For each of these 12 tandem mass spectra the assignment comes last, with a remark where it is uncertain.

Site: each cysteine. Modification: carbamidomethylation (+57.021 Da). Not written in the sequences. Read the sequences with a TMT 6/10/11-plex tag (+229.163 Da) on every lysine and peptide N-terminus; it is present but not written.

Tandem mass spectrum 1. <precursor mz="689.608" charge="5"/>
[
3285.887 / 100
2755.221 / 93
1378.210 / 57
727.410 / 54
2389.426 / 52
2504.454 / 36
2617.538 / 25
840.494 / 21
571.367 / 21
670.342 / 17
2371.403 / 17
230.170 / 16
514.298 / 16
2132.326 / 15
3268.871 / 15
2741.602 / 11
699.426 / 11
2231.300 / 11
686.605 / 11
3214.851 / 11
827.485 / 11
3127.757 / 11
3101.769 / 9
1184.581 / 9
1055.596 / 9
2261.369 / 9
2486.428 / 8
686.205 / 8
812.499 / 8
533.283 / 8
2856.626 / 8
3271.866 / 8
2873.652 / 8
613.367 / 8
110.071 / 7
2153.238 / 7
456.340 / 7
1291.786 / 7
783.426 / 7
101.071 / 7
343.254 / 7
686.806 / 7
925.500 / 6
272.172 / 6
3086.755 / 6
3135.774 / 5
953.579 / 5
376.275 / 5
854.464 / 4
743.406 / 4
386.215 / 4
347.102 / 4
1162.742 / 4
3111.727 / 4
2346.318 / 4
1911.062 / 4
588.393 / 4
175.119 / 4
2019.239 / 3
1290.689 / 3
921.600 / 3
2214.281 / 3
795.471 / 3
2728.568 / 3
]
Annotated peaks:
376.275  y_1+ +K
921.600  y_4+ +GMK
1162.742  y_6+ +QL
1291.786  y_7+ +E
2019.239  y_11+
2132.326  y_12+ +L
2261.369  y_13+ +E
2389.426  y_14+ +Q
2504.454  y_15+ +D
2617.538  y_16+ +L
2873.652  y_18+ +QQ
3101.769  y_20+ +LD
343.254  b_1+ +L
456.340  b_2+ +L
571.367  b_3+ +D
699.426  b_4+ +Q
827.485  b_5+ +Q
1055.596  b_7+ +LD
2153.238  b_14+
2371.403  y_14-H2O+
2486.428  y_15-H2O+
2728.568  y_17-NH3+
2856.626  y_18-NH3+
686.205  prec-NH3^5
101.071  immonium Q
230.170  cleaved tag
Sequences that fit:
1. LLDQQLDQELVKRDEQLGMKK (confidence 0.99)
Monoisotopic mass: 3442.9993 Da | Bonds covered: 14 of 20 | Organism: Homo sapiens

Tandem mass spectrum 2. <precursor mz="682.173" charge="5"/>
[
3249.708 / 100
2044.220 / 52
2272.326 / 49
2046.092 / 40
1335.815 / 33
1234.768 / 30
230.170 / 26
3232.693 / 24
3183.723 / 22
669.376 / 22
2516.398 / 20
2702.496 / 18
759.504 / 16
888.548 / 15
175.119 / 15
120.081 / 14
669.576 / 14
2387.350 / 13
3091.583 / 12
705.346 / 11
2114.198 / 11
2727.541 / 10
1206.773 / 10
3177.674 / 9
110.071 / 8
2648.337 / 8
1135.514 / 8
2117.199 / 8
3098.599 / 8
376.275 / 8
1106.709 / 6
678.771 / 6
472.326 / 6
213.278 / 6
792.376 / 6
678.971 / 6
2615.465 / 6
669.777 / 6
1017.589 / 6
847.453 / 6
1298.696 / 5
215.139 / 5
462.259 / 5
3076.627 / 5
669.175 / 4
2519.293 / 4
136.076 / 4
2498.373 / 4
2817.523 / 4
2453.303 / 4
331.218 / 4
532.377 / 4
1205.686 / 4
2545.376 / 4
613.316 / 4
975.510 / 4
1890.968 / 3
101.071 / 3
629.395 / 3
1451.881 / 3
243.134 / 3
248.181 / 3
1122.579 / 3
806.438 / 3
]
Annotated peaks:
175.119  y_1+ +R
532.377  y_2+ +K
759.504  y_4+ +IN
888.548  y_5+ +E
1017.589  y_6+ +E
2272.326  y_12+
2387.350  y_13+ +D
2516.398  y_14+ +E
2615.465  y_15+ +V
2702.496  y_16+ +S
2817.523  y_17+ +D
3076.627  y_19+ +MQ
331.218  b_1+ +T
462.259  b_2+ +M
705.346  b_4+ +QD
792.376  b_5+ +S
1135.514  b_8+ +VED
2519.293  b_15+
2648.337  b_16+ +E
629.395  y_3-NH3+
2498.373  y_14-H2O+
678.771  prec-NH3^5
101.071  immonium Q
120.081  immonium F
136.076  immonium Y
230.170  cleaved tag
678.971  prec-NH3^5 13C
Sequences that fit:
1. TMQDSVEDFKTKYEEEINKR (confidence 0.99)
Monoisotopic mass: 3405.8261 Da | Bonds covered: 13 of 19 | Organism: Homo sapiens

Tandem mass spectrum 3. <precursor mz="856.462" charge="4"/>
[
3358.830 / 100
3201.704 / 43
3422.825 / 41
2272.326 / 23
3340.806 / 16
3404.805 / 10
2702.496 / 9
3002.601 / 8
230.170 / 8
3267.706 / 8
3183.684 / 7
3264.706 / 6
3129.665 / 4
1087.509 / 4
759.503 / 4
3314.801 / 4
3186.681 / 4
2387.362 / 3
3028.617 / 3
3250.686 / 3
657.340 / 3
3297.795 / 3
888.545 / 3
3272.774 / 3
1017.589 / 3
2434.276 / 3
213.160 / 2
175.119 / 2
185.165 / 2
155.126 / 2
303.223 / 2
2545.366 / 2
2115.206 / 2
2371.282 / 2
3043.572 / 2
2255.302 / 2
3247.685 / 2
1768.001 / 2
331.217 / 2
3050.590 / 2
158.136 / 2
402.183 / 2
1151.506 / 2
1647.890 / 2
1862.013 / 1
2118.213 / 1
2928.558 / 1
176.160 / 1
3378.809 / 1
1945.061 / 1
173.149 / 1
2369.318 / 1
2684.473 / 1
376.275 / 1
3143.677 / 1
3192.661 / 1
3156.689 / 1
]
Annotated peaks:
175.119  y_1+ +R
759.503  y_4+ +INK
888.545  y_5+ +E
1017.589  y_6+ +E
1768.001  y_10+
2272.326  y_12+ +FK
2387.362  y_13+ +D
2702.496  y_16+ +SVE
331.217  b_1+ +T
1151.506  b_8+
2255.302  y_12-NH3+
2684.473  y_16-H2O+
2928.558  y_18-NH3+
3028.617  y_19-CH4SO+
657.340  b_4-CH4SO+
1087.509  b_8-CH4SO+
303.223  a_1+
3422.825  prec+
230.170  cleaved tag
Sequences that fit:
1. TM[Oxidation]QDSVEDFKTKYEEEINKR (confidence 0.90)
Monoisotopic mass: 3421.8211 Da | Bonds covered: 9 of 19 | Organism: Homo sapiens

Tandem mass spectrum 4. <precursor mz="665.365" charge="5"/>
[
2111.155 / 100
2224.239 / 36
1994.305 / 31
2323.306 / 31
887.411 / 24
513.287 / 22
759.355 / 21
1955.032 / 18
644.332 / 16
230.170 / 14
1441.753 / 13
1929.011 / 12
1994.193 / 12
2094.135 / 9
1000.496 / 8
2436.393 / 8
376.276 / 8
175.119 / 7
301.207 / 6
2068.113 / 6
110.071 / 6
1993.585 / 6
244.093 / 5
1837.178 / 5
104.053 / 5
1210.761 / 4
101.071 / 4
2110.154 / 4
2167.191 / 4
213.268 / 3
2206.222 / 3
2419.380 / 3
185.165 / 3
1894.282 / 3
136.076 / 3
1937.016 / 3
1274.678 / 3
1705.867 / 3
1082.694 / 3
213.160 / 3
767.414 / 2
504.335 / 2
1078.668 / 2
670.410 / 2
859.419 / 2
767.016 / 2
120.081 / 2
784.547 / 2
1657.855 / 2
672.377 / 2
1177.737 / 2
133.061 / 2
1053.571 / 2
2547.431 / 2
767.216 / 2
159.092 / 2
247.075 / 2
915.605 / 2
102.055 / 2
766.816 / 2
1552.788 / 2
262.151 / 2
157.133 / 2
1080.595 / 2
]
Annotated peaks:
175.119  y_1+ +R
1441.753  y_10+
2111.155  y_14+
2224.239  y_15+ +L
2323.306  y_16+ +V
2436.393  y_17+ +L
301.207  b_1+ +A
513.287  b_3+ +PD
644.332  b_4+ +M
759.355  b_5+ +D
887.411  b_6+ +Q
1000.496  b_7+ +L
1552.788  y_11-NH3+
2094.135  y_14-NH3+
2206.222  y_15-H2O+
2419.380  y_17-NH3+
2547.431  y_18-NH3+
859.419  a_6+
185.165  internal LV-CO
213.160  internal LV
244.093  internal DQ
247.075  internal DM
670.410  internal PSKQ
101.071  immonium Q
104.053  immonium M
110.071  immonium H
230.170  cleaved tag
Sequences that fit:
1. APDMDQLVLPSKQPSSNKLHNCR (confidence 0.90)
Monoisotopic mass: 3321.7894 Da | Bonds covered: 10 of 22 | Organism: Homo sapiens

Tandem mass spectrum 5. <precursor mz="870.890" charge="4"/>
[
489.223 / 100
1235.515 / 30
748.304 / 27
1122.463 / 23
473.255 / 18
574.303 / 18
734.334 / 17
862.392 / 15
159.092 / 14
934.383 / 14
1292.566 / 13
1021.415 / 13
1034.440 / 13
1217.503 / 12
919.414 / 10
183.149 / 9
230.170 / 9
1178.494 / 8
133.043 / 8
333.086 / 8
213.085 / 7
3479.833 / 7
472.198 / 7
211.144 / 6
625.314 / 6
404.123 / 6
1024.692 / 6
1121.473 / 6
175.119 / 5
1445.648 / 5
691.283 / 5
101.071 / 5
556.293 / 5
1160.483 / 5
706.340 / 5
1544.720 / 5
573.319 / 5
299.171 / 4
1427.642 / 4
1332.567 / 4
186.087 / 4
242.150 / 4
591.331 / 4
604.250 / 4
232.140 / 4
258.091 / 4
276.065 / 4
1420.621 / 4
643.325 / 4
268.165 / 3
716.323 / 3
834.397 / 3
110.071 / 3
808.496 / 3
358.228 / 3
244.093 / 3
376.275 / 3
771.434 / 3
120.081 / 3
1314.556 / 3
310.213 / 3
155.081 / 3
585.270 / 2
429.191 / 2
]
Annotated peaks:
175.119  y_1+ +R
232.140  y_2+ +G
489.223  y_4+ +PC
604.250  y_5+ +D
691.283  y_6+ +S
748.304  y_7+ +G
934.383  y_8+ +W
1021.415  y_9+ +S
1122.463  y_10+ +T
1292.566  y_12+ +GI
1420.621  y_13+ +Q
358.228  b_2+ +GA
473.255  b_3+ +D
574.303  b_4+ +T
734.334  b_5+ +C
862.392  b_6+ +Q
919.414  b_7+ +G
1034.440  b_8+ +D
1121.473  b_9+ +S
1178.494  b_10+ +G
1235.515  b_11+ +G
1332.567  b_12+ +P
1445.648  b_13+ +L
1544.720  b_14+ +V
472.198  y_4-NH3+
556.293  b_4-H2O+
716.323  b_5-H2O+
1160.483  b_10-H2O+
1217.503  b_11-H2O+
1314.556  b_12-H2O+
1427.642  b_13-H2O+
706.340  a_5+
834.397  a_6+
155.081  internal GP
183.149  internal PL-CO
186.087  internal QG
211.144  internal PL
213.085  internal DP
242.150  internal LQ
244.093  internal DGA
258.091  internal PC
268.165  internal GPL
276.065  internal CD
299.171  internal LQG
310.213  internal PLV
333.086  internal CDG
404.123  internal CDGA
585.270  internal PLVCD
101.071  immonium Q
133.043  immonium C(cam)
159.092  immonium W
230.170  cleaved tag
Sequences that fit:
1. GADTCQGDSGGPLVCDGALQGITSWGSDPCGR (confidence 0.99)
Monoisotopic mass: 3479.5343 Da | Bonds covered: 24 of 31 | Organism: Homo sapiens

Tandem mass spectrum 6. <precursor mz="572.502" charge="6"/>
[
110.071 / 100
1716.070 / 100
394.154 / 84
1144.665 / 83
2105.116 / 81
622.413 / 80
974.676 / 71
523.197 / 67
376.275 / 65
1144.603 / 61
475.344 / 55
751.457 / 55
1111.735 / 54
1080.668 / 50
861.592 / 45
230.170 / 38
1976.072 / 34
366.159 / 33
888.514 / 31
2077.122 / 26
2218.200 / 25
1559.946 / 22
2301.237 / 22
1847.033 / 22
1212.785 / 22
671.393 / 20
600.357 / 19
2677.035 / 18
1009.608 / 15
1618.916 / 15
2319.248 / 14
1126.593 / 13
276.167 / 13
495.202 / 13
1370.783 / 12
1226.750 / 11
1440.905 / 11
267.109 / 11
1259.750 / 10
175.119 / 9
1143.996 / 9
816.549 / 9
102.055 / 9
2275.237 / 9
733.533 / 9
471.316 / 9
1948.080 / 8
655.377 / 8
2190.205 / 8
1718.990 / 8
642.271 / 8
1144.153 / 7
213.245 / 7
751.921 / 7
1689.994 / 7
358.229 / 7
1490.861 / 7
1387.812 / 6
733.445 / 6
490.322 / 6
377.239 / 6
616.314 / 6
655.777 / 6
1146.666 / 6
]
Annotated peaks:
376.275  y_1+ +K
733.533  y_2+ +K
861.592  y_3+ +Q
974.676  y_4+ +L
1111.735  y_5+ +H
1212.785  y_6+ +T
616.314  b_4+
1490.861  b_7+ +KCK
1618.916  b_8+ +Q
1847.033  b_10+ +VE
1976.072  b_11+ +E
2105.116  b_12+ +E
2218.200  b_13+ +L
2319.248  b_14+ +T
2301.237  b_14-H2O+
1948.080  a_11+
2077.122  a_12+
2190.205  a_13+
1143.996  prec+++
102.055  immonium E
110.071  immonium H
230.170  cleaved tag
Sequences that fit:
1. AAEDKCKQVEEELTHLQKK (confidence 0.99)
Monoisotopic mass: 3428.9676 Da | Bonds covered: 12 of 18 | Organism: Homo sapiens

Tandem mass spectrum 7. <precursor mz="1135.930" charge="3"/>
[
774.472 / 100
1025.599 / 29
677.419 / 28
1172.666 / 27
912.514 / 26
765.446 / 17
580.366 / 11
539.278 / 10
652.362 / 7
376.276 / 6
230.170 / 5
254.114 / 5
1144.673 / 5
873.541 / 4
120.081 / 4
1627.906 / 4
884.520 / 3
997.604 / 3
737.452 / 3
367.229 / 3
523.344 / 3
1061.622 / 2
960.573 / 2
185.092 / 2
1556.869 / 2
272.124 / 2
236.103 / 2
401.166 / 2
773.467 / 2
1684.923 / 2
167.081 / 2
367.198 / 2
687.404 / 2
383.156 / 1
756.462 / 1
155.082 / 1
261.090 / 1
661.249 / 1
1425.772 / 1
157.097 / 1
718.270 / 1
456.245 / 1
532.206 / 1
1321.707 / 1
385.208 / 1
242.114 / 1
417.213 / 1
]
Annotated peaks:
376.276  y_1+ +K
523.344  y_2+ +F
580.366  y_3+ +G
677.419  y_4+ +P
774.472  y_5+ +P
873.541  y_6+ +V
960.573  y_7+ +S
1061.622  y_8+ +T
1321.707  y_10+ +ME
367.229  b_1+ +H
539.278  b_3+ +GD
652.362  b_4+ +L
765.446  b_5+ +L
912.514  b_6+ +F
1025.599  b_7+ +L
1172.666  b_8+ +F
1556.869  b_12+
1627.906  b_13+ +A
1684.923  b_14+ +G
1425.772  b_11-H2O+
737.452  a_5+
884.520  a_6+
997.604  a_7+
1144.673  a_8+
155.082  internal GP
157.097  internal PS-CO
167.081  internal PS-H2O
185.092  internal PS
242.114  internal GPS
254.114  internal PSS-H2O
261.090  internal EM
272.124  internal PSS
385.208  internal PSSL
401.166  internal PSSE
456.245  internal PSSLA
532.206  internal PSSEM
661.249  internal PSSEME
120.081  immonium F
230.170  cleaved tag
Sequences that fit:
1. HGDLLFLFPSSLAGPSSEMETSVPPGFK (confidence 0.99)
Monoisotopic mass: 3404.7732 Da | Bonds covered: 19 of 27 | Organism: Homo sapiens

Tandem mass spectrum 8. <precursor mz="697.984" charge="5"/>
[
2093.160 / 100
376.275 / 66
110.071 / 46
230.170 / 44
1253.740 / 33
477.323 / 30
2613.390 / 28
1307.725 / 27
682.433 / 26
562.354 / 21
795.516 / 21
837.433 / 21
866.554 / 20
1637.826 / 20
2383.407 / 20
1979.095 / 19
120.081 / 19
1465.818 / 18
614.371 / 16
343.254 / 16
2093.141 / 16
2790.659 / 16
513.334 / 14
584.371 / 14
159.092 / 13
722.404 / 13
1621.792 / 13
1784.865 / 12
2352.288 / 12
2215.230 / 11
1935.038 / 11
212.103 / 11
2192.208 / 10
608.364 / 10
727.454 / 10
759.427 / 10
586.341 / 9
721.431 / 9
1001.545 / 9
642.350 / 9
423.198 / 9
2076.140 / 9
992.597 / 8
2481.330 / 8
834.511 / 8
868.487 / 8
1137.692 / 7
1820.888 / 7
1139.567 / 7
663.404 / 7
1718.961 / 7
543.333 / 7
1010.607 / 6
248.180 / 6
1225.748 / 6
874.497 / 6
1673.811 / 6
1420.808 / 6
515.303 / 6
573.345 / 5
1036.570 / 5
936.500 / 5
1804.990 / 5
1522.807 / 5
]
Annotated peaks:
376.275  y_1+ +K
1137.692  y_5+
2215.230  y_12+
2352.288  y_13+ +H
2481.330  y_14+ +E
543.333  b_3+ +EAI
614.371  b_4+ +A
727.454  b_5+ +I
110.071  immonium H
120.081  immonium F
230.170  cleaved tag
Sequences that fit:
1. EAIAIFMEHSFKDENQEFQKK (confidence 0.90)
Monoisotopic mass: 3484.8836 Da | Bonds covered: 8 of 20 | Organism: Homo sapiens

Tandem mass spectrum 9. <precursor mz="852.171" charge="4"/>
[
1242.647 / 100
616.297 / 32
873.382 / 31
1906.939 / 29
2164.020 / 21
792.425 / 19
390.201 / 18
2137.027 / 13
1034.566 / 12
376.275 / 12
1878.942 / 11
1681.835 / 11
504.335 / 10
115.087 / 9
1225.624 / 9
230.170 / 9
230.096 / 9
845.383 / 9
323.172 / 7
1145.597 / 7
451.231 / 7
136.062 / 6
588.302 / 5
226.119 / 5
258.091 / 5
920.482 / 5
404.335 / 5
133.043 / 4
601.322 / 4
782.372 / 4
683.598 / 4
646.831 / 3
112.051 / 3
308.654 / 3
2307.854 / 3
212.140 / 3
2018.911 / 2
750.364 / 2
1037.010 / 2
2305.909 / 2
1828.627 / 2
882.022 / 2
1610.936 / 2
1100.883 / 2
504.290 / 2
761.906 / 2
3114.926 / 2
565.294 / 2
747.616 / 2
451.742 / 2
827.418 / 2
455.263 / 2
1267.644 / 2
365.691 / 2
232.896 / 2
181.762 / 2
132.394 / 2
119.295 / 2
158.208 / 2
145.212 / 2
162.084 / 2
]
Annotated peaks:
376.275  y_1+ +K
504.335  y_2+ +Q
792.425  y_4+ +CQ
920.482  y_5+ +Q
1145.597  y_7+ +PQ
1242.647  y_8+ +P
750.364  y_10++ +PC
390.201  b_1+ +C
616.297  b_3+ +PE
873.382  b_5+ +PC
1681.835  b_10+
1906.939  b_12+ +PQ
2164.020  b_14+ +PC
1225.624  y_8-NH3+
588.302  a_3+
845.383  a_5+
1878.942  a_12+
226.119  internal PQ
230.096  internal PC-CO
258.091  internal PC
323.172  internal PQP
451.231  internal PPQQ
133.043  immonium C(cam)
230.170  cleaved tag
Sequences that fit:
1. CPEPCPPPKCPQPCPPQQCQQK (confidence 0.99)
Monoisotopic mass: 3404.6529 Da | Bonds covered: 11 of 21

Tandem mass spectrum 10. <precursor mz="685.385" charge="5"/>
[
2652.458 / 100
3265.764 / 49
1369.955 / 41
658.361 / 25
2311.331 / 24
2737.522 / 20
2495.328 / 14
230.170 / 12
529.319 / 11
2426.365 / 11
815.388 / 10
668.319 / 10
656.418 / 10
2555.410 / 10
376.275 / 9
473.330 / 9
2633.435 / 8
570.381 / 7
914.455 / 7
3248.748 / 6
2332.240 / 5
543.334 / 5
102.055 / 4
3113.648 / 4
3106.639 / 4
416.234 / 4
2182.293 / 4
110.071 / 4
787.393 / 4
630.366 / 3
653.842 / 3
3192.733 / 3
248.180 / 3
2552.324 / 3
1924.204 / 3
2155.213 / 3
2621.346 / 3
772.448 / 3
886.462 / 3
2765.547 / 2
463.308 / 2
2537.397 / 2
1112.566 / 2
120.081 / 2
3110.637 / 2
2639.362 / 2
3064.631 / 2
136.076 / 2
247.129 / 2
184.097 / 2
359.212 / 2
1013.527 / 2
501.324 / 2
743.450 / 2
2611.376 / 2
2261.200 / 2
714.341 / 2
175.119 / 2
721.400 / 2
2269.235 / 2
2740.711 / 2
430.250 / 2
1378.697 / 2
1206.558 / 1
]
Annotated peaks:
376.275  y_1+ +K
463.308  y_2+ +S
721.400  y_4+ +EE
1924.204  y_8+
2182.293  y_10+ +EE
2311.331  y_11+ +E
2426.365  y_12+ +D
2555.410  y_13+ +E
2652.458  y_14+ +P
2765.547  y_15+ +L
359.212  b_1+ +E
416.234  b_2+ +G
529.319  b_3+ +L
658.361  b_4+ +E
1112.566  b_8+
2537.397  y_13-H2O+
501.324  a_3+
630.366  a_4+
102.055  immonium E
230.170  cleaved tag
Sequences that fit:
1. EGLELPEDEEEKKKMEESK (confidence 0.99)
Monoisotopic mass: 3421.8876 Da | Bonds covered: 13 of 18

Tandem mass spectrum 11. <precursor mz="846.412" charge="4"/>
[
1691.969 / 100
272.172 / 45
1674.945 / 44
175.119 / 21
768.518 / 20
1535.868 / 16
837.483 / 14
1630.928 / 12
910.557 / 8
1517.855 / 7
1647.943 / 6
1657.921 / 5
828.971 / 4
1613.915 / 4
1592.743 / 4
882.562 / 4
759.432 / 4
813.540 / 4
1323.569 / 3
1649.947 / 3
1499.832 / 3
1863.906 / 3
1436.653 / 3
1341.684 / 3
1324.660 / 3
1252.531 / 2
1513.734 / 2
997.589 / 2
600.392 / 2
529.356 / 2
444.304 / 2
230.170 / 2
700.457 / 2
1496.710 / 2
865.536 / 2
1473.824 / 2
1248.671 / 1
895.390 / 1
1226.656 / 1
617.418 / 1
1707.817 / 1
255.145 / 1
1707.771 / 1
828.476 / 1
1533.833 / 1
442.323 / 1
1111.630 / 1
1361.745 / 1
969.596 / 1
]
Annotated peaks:
175.119  y_1+ +R
272.172  y_2+ +P
1707.817  y_16+
1863.906  y_18+ +GV
442.323  b_2+ +VL
529.356  b_3+ +S
600.392  b_4+ +A
255.145  y_2-NH3+
910.557  b_7-CH4SO+
997.589  b_8-CH4SO+
1111.630  b_9-CH4SO+
1226.656  b_10-CH4SO+
1341.684  b_11-CH4SO+
230.170  cleaved tag
Sequences that fit:
1. VLSAM[Oxidation]INSNDDNGVLAGNWSGTYTGGRDPR (confidence 0.60)
2. another sequence or form (confidence 0.40)

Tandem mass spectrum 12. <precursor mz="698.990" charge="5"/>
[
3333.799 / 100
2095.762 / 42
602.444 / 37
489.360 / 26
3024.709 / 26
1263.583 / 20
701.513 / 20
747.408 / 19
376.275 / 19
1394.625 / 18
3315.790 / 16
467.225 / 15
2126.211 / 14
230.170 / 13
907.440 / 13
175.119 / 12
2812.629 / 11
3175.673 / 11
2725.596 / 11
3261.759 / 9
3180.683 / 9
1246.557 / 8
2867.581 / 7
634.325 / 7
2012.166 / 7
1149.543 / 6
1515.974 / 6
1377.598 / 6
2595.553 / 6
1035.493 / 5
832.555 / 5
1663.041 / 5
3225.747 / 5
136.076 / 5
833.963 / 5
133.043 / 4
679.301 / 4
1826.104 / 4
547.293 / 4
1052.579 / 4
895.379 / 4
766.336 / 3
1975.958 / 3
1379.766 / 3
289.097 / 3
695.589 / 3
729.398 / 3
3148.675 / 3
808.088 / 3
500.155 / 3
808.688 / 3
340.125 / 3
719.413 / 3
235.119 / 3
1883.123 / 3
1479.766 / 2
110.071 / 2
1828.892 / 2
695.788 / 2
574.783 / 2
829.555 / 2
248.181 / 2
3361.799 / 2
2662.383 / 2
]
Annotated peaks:
175.119  y_1+ +R
467.225  y_3+ +YE
679.301  y_5+ +PD
766.336  y_6+ +S
895.379  y_7+ +E
1479.766  y_10+ +NIK
1828.892  y_13+ +YGE
1975.958  y_14+ +F
2662.383  y_18+
3148.675  y_20+ +KE
829.555  b_3+ +IKE
1515.974  b_7+
1663.041  b_8+ +F
1826.104  b_9+ +Y
1883.123  b_10+ +G
2012.166  b_11+ +E
2126.211  b_12+ +N
2725.596  b_15+ +IKE
2812.629  b_16+ +S
3024.709  b_18+ +PD
695.589  prec-NH3^5
136.076  immonium Y
230.170  cleaved tag
695.788  prec-NH3^5 13C
Sequences that fit:
1. IKETVKEFYGENIKESPDYER (confidence 0.99)
Monoisotopic mass: 3489.9167 Da | Bonds covered: 13 of 20 | Organism: Homo sapiens

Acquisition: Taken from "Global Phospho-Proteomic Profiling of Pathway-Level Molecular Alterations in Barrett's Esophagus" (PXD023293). Sample: Homo sapiens. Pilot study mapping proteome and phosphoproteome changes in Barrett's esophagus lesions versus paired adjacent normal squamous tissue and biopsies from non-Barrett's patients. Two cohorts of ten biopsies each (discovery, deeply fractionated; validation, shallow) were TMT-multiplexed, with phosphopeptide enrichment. Proteins were subjected to digestion with trypsin. Tandem mass spectra were obtained on Q Exactive HF-X. Fragment peaks have been charge-reduced to 1+ wherever their charge could be determined.